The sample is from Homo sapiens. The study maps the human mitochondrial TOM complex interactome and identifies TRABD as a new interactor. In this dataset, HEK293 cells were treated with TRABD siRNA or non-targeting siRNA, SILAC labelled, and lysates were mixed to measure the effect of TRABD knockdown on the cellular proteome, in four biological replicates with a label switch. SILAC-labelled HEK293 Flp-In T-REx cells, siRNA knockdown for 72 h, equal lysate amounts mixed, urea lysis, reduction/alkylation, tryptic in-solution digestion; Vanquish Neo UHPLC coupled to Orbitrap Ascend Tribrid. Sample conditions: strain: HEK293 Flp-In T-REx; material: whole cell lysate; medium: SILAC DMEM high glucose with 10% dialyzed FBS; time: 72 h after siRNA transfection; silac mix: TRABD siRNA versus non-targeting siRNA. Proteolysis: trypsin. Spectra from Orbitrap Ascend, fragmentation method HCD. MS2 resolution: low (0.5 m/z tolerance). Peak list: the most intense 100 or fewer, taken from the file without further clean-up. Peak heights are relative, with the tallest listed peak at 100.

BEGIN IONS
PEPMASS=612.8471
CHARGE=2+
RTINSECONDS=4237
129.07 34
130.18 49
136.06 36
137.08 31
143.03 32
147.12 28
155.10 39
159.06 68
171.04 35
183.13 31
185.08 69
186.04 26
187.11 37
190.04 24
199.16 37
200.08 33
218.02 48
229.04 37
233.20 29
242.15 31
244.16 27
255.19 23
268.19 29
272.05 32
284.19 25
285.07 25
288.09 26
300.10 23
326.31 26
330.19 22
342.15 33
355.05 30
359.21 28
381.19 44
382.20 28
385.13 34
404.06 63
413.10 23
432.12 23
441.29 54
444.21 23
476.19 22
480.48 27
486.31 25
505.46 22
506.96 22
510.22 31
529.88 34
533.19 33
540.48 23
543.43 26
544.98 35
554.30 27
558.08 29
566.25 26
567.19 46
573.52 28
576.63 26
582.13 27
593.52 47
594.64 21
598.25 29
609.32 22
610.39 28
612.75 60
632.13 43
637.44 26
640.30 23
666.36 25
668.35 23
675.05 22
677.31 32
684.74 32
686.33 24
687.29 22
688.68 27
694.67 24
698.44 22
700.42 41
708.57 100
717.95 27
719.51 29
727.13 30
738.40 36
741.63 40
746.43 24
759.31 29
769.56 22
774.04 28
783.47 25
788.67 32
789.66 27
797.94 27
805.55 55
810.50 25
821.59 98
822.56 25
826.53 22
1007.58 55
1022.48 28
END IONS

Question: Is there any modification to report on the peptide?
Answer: Yes, as follows: carbamidomethylation on C1 and a heavy SILAC label on K10.

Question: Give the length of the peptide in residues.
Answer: Residue count: 10.

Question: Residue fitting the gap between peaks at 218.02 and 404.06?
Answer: They sit 186.04 apart, and that matches tryptophan (W) (residue mass 186.08).

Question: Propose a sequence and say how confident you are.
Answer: C[Carbamidomethyl]GWLDLVLLK[Label:13C(6)15N(2)]
Certainty: very strong, 99%

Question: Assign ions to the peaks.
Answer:
mz,ion
155.10,y1
159.06,Imm-W
190.04,a2
218.02,b2
268.19,y2
355.05,y6^2
381.19,y3
404.06,b3
480.48,y4
593.52,y5
594.64,y5 iso1
632.13,b5
708.57,y6
821.59,y7
822.56,y7 iso1
1007.58,y8

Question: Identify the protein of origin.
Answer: Adenylosuccinate synthetase isozyme 2 (ADSS2, P30520), residues 338 to 347.

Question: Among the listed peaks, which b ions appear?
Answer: b2, b3 and b5.

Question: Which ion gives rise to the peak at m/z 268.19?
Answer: Ion y2 is the peak at m/z 268.19: the last 2 residues (LK), charge 1+.

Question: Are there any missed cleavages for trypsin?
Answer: Zero missed sites.